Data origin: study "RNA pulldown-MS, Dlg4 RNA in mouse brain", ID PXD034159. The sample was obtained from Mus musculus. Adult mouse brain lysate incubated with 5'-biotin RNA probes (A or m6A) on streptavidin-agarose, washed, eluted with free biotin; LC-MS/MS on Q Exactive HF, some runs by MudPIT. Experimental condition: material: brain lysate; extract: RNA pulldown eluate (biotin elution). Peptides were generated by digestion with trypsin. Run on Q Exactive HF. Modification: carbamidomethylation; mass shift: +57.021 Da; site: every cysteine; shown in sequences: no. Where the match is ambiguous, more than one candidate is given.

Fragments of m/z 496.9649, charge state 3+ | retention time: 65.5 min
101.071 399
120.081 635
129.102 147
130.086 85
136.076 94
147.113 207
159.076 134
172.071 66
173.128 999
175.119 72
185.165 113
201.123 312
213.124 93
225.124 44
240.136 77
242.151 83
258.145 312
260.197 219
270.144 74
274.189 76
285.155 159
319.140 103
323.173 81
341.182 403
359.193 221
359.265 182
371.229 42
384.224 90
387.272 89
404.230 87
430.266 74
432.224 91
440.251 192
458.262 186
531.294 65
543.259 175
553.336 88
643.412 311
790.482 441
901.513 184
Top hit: TVSAVLQFGNIVLK (0.99)
Modified residues: none; Elemental formula: C69H117N17O19; Precursor mass error: +1.1 ppm; Explained intensity: 87%; Bonds covered: 8 of 13; Protein match: Myosin-14 (Myh14, Q6URW6); Position in protein: 372-385; Protein's organism: Mus musculus; Precursor neutral mass: 1487.873 Da; Residues the ladder does not order: T1-V2, S3-A4, L6-Q7, G9-I11
Peak labels:
m/z 147.113: y1
m/z 260.197: y2
m/z 359.265: y3
m/z 643.412: y6
m/z 790.482: y7
m/z 201.123: b2
m/z 359.193: b4
m/z 458.262: b5
m/z 129.102: y1-H2O
m/z 130.086: y1-NH3
m/z 901.513: y8-NH3
m/z 270.144: b3-H2O
m/z 341.182: b4-H2O
m/z 440.251: b5-H2O
m/z 553.336: b6-H2O
m/z 173.128: a2
m/z 430.266: a5
m/z 159.076: SA internal
m/z 172.071: GN internal
m/z 240.136: VSA-H2O internal
m/z 242.151: LQ internal
m/z 258.145: VSA internal
m/z 285.155: GNI internal
m/z 319.140: FGN internal
m/z 371.229: SAVL internal
m/z 384.224: GNIV internal
m/z 432.224: FGNI internal
m/z 101.071: imm. Q
m/z 120.081: imm. F